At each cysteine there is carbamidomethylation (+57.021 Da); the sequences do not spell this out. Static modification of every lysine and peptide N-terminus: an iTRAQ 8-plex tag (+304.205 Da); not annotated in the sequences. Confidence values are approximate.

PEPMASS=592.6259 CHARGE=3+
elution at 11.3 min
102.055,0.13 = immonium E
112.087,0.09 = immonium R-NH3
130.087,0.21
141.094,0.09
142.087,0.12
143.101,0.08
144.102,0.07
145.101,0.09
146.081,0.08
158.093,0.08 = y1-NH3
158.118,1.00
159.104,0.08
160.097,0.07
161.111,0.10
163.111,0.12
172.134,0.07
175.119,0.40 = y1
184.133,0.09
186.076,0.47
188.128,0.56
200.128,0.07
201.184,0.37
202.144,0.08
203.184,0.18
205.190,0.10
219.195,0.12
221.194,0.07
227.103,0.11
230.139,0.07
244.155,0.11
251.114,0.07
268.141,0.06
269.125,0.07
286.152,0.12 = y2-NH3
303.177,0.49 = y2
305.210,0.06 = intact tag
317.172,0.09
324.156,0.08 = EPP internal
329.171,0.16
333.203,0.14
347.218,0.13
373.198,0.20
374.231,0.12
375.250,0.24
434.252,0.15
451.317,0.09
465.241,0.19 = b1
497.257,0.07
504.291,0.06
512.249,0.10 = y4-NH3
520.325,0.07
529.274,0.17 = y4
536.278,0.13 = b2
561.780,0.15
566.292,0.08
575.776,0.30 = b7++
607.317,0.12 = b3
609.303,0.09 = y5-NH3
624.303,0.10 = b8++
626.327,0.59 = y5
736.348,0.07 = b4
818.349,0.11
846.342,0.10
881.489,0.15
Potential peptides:
- CAAEREEPPEQR, secure, 99%
Chemical formula: C65[13C]7H118N23[15N]O26S
Theoretical neutral mass: 1774.8575 Da
Bond coverage: 8 of 11
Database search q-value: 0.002
Residues the ladder does not order: R5-E7, P9-E10

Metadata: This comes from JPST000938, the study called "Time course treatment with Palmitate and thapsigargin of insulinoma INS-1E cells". Organism: Rattus rattus. Conditions of this sample: material: INS-1E insulinoma cells; strain: INS-1E. Peptides were produced with trypsin as the protease. MS2 spectra: HCD, acquired on LTQ Orbitrap Velos.